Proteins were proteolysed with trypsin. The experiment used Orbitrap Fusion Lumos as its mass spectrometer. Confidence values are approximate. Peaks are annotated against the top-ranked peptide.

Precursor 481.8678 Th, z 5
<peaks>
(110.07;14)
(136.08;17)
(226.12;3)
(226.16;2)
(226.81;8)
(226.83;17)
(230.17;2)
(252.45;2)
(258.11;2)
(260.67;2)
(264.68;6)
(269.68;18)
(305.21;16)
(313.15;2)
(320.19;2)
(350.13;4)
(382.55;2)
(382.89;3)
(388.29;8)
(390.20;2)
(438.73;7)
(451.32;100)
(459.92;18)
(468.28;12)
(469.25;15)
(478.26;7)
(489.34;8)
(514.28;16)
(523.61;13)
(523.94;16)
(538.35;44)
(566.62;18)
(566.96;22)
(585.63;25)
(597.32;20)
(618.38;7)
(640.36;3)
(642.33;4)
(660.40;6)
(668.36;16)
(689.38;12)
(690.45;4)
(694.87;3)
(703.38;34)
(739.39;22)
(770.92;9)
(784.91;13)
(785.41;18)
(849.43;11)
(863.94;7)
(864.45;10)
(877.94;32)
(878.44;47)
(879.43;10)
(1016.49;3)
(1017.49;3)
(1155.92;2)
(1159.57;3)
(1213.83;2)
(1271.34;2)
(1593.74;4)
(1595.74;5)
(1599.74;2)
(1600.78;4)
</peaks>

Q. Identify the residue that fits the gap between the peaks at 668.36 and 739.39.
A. Subtraction gives 71.03, which matches the residue mass of alanine (A) (71.04).

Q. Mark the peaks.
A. 451.32 [y(1)] | 226.16 [y(1)++] | 538.35 [y(2)] | 269.68 [y(2)++] | 468.28 [b(1)] | 597.32 [b(2)] | 668.36 [b(3)] | 739.39 [b(4)] | 438.73 [b(5)++] | 382.55 [b(7)+++] | 703.38 [b(9)++] | 469.25 [b(9)+++] | 784.91 [b(10)++] | 523.61 [b(10)+++] | 849.43 [b(11)++] | 566.62 [b(11)+++] | 877.94 [b(12)++] | 585.63 [b(12)+++] | 260.67 [y(2)-H2O++] | 690.45 [y(4)-H2O] | 694.87 [b(9)-NH3++] | 640.36 [a(3)] | 350.13 [int. YEG] | 110.07 [imm H] | 136.08 [imm Y] | 305.21 [cleaved tag] | 382.89 [b(7)+++ isotope] | 523.94 [b(10)+++ isotope] | 566.96 [b(11)+++ isotope] | 785.41 [b(10)++ isotope] | 878.44 [b(12)++ isotope]

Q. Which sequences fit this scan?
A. [TMTpro]-YEAAHLRPYYEGLSK[TMTpro], 99%

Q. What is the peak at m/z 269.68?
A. Peak at m/z 269.68, assigned y(2)++: the last 2 residues (SK), charge 2+.